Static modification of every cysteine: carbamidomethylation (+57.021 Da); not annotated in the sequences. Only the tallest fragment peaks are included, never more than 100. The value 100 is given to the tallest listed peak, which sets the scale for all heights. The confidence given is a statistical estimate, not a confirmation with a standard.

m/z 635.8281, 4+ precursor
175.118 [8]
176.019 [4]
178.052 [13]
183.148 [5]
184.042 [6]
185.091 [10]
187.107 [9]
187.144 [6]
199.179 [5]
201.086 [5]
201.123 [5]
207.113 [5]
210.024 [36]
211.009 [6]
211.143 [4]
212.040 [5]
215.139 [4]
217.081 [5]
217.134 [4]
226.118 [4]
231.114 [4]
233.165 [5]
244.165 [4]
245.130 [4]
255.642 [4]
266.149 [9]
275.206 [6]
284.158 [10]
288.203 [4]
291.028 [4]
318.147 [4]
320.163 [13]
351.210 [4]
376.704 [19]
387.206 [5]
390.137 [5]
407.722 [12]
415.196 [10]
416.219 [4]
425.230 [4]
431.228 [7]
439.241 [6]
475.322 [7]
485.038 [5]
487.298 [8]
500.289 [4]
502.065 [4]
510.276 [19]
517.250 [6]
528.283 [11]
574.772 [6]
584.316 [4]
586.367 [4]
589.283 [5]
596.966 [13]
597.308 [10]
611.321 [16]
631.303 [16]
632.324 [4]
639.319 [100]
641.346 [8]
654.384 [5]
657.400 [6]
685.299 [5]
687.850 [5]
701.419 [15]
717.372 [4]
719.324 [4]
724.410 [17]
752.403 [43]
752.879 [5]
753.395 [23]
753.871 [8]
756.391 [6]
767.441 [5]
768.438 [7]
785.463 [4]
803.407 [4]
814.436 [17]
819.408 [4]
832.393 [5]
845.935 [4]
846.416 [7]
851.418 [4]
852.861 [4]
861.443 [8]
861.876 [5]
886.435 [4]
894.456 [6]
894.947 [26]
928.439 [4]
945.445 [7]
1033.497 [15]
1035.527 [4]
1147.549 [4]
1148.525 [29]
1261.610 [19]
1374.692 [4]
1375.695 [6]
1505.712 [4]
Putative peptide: VYAVYRGPEELGAEPESPPRAPR
Reliability: 60%
Runners-up: none
Observed mass: 2539.283 Da
Peak assignments:
mz,ion
639.319,b11++
752.403,b6
894.947,y17++
753.395,y14++
376.704,b6++
724.410,a6
596.966,y17+++
175.118,y1
886.435,y17-NH3++
351.210,internal PPR
1147.549,b10-NH3
1035.527,b9
632.324,y12++
245.130,b2-H2O

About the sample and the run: Organisms in this study: Homo sapiens and Mus musculus. Proteolytic enzyme: trypsin. The measurements were made on Q Exactive.